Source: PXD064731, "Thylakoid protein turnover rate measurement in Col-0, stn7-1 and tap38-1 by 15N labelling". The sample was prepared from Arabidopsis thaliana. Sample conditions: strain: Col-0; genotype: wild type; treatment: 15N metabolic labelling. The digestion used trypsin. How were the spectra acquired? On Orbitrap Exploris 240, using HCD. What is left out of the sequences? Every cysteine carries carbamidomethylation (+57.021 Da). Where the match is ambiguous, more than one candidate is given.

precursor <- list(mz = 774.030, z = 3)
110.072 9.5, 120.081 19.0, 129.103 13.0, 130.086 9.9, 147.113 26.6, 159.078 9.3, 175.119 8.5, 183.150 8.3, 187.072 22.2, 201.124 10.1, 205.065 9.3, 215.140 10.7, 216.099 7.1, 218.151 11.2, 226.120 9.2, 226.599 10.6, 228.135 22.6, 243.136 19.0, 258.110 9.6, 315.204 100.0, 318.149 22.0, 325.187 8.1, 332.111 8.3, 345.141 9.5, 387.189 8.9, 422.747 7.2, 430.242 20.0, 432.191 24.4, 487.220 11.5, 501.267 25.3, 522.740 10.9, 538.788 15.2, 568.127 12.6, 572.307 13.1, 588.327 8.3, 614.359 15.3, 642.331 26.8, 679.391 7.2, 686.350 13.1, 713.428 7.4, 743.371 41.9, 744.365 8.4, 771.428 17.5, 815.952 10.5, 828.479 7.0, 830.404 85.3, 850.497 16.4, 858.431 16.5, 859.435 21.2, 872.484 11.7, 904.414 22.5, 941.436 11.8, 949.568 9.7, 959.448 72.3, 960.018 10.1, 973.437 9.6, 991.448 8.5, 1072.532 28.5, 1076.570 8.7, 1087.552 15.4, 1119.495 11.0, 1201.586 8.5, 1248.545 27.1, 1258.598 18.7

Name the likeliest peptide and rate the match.
M(ox)GINPIMMSAGELESGNAGEPAK
Reliability: confident

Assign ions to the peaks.
y1+ at 147.113; y2+ at 218.151; y3+ at 315.204; y5+ at 501.267; y6+ at 572.307; y7+ at 686.350; y8+ at 743.371; y9+ at 830.404; y10+ at 959.448; y11+ at 1072.532; y12+ at 1201.586; y13+ at 1258.598; b2+ at 205.065; b3+ at 318.149; b4+ at 432.191; b6+ at 642.331; b8+ at 904.414; b9+ at 991.448; b11+ at 1119.495; b12+ at 1248.545; y1-H2O+ at 129.103; y1-NH3+ at 130.086; y2-NH3+ at 201.124; y10-H2O+ at 941.436; b9-H2O+ at 973.437; int SA at 159.078; int GE at 187.072; int EL-CO at 215.140; int SAG at 216.099; int IN at 228.135; int EL at 243.136; int AGE at 258.110; int INP at 325.187; int SAGE at 345.141; int LESG at 387.189

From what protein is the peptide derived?
Ribulose bisphosphate carboxylase/oxygenase activase, chloroplastic (RCA, P10896), residues 182 to 204 (other genes whose proteins hold it: 1).

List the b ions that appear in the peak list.
b2, b3, b4, b6, b8, b9, b11 and b12.